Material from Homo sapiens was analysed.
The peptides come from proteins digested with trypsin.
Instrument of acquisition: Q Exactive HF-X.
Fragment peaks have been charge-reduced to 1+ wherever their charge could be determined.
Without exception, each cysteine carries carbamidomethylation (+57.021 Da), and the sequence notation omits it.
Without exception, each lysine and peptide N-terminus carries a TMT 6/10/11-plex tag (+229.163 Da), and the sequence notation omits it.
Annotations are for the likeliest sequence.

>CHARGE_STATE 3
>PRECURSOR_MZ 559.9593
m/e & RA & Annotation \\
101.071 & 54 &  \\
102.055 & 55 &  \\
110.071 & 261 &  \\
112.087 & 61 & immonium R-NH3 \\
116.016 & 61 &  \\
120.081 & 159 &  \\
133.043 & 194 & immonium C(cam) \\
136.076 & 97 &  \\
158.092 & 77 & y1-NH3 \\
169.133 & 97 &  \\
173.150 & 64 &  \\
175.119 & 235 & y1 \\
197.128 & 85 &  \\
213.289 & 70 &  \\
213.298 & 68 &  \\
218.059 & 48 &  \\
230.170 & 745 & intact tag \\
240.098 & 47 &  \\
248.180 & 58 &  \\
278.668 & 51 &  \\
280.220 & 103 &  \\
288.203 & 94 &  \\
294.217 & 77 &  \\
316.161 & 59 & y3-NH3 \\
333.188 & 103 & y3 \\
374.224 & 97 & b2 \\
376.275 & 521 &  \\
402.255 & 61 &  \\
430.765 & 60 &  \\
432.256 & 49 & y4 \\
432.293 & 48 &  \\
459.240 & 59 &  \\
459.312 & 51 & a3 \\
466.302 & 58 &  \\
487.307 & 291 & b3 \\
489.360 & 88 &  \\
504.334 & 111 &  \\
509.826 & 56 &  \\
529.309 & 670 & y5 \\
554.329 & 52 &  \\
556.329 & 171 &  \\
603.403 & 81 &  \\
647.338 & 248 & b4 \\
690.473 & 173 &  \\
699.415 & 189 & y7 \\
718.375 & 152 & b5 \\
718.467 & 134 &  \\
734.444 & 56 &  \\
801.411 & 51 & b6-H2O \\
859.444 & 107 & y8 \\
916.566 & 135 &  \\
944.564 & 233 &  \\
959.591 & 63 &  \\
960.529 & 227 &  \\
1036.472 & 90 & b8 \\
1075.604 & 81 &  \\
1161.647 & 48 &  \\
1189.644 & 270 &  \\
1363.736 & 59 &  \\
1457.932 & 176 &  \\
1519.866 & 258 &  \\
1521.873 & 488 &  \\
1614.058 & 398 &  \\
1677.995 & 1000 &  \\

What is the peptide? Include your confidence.
* GSLCATCGLPVTGR 0.99

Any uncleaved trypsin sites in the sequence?
No, none.

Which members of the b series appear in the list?
b2, b3, b4, b5 and b8.

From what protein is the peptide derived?
Transforming growth factor beta-1-induced transcript 1 protein (TGFB1I1, O43294), residues 402 to 415.